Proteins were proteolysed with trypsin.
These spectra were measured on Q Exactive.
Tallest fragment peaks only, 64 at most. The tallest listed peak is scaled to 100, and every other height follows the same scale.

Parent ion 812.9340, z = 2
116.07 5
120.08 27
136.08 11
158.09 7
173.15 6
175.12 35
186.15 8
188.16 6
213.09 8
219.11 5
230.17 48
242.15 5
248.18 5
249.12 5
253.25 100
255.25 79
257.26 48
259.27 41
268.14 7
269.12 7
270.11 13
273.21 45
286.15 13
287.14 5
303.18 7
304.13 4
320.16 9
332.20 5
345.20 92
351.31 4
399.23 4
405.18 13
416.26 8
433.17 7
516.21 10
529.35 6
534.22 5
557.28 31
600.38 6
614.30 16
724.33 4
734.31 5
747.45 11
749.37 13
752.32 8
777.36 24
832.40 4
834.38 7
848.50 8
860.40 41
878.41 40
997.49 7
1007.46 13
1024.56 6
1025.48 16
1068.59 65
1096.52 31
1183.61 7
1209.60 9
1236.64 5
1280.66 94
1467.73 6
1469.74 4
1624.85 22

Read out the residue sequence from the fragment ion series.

The precursor appears at m/z 812.9340 with charge 2+; its neutral mass is 1623.853 Da.

From a start of water plus a proton (19.018), the y ions read from the C-terminal end:
y1 175.12: +156.10 = R
y2 303.18: +128.06 = Q
y3 416.26: +113.08 = L/I
y4 529.35: +113.09 = L/I
y5 600.38: +71.03 = A
y6 747.45: +147.07 = F
y7 848.50: +101.05 = T
y9 1068.59: +220.09 = a mass that would fit G + Y
y10 1183.61: +115.02 = D
y11 1280.66: +97.05 = P
Subtract the last y ion from the whole peptide (MH+): 344.20 = D with the terminal +229.16

b ladder from the N-terminus, baseline proton = 1.007:
b1 345.20: +344.19 = D with the terminal +229.16
b3 557.28: +212.08 = a mass that would fit D + P
b4 614.30: +57.02 = G
b5 777.36: +163.06 = Y
b6 878.41: +101.05 = T
b7 1025.48: +147.07 = F
b8 1096.52: +71.04 = A
b9 1209.60: +113.08 = L/I
The whole peptide (MH+ - H2O) lies 397.25 above the last b ion, matching an unread stretch

We match the spectrum to [TMT6plex]-DPDGYTFALIQR, calculated mass 1623.846 Da. Caveat: nothing in these steps tells L from I.

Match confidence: confident, 99%
Fragment assignments: 175.12 is y1 | 303.18 is y2 | 416.26 is y3 | 529.35 is y4 | 600.38 is y5 | 747.45 is y6 | 848.50 is y7 | 1068.59 is y9 | 1183.61 is y10 | 1280.66 is y11 | 345.20 is b1 | 557.28 is b3 | 614.30 is b4 | 777.36 is b5 | 878.41 is b6 | 1025.48 is b7 | 1096.52 is b8 | 1209.60 is b9 | 158.09 is y1-NH3 | 286.15 is y2-NH3 | 399.23 is y3-NH3 | 860.40 is b6-H2O | 1007.46 is b7-H2O | 749.37 is a5 | 997.49 is a7 | 1624.85 is precursor | 213.09 is int PD | 219.11 is int FA | 242.15 is int IQ | 249.12 is int TF | 270.11 is int PDG | 320.16 is int TFA | 332.20 is int FAL | 433.17 is int PDGY | 534.22 is int PDGYT | 120.08 is imm(F) | 136.08 is imm(Y) | 230.17 is intact tag